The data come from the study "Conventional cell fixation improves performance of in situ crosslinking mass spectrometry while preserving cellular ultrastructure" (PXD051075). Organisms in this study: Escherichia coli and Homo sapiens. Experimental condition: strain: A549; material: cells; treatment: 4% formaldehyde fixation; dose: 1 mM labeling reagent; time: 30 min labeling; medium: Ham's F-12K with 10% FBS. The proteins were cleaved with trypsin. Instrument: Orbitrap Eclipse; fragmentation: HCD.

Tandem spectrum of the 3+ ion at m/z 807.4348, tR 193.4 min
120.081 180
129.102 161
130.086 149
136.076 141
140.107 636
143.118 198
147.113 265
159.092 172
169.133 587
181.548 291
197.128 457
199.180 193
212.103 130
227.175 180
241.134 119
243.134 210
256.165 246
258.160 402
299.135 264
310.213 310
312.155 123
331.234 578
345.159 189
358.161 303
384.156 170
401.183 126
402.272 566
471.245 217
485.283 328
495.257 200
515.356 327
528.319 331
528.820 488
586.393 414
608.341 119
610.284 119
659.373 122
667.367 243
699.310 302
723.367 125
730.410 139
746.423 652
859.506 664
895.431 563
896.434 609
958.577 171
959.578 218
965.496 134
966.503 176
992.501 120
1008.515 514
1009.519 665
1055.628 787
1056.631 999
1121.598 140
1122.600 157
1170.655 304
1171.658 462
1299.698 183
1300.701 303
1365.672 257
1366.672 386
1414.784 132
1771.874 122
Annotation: y1 at 147.113; y2 at 331.234; y3 at 402.272; y4 at 515.356; y5 at 586.393; y6 at 746.423; y7 at 859.506; y8 at 958.577; y9 at 1055.628; y9(2+) at 528.319; y10 at 1170.655; y11 at 1299.698; b3 at 401.183; b6 at 699.310; b8 at 895.431; b9 at 1008.515; b10 at 1121.598; b12 at 1365.672; y1-18 at 129.102; y1-17 at 130.086; a2 at 258.160; int(PV-28) at 169.133; int(PV) at 197.128; int(LL-28) at 199.180; int(PN) at 212.103; int(LL) at 227.175; int(LE) at 243.134; int(AK[Propionyl]) at 256.165; int(PNS) at 299.135; int(PVL) at 310.213; int(VDP) at 312.155; int(LC[Carbamidomethyl]A) at 345.159; int(LED) at 358.161; int(LLED) at 471.245; int(PNSPV) at 495.257; int(PNSPVL) at 608.341; int(PVLLED) at 667.367; immonium W at 159.092; b8 isotope at 896.434; y9 isotope at 1056.631; b10 isotope at 1122.600; b12 isotope at 1366.672
Best match: WVDPNSPVLLEDPVLC[Carbamidomethyl]ALAK[Propionyl]K
Estimated confidence: probable
Modifications: carbamidomethylation on C16 and propionylation on K20 | Chemical formula: C111H178N26O32S | Calculated mass: 2419.2821 Da | Explained intensity: 72% | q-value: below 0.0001 | Neutral mass: 2419.283 Da | Residues the ladder does not order: W1-D3, P4-S6, P7-V8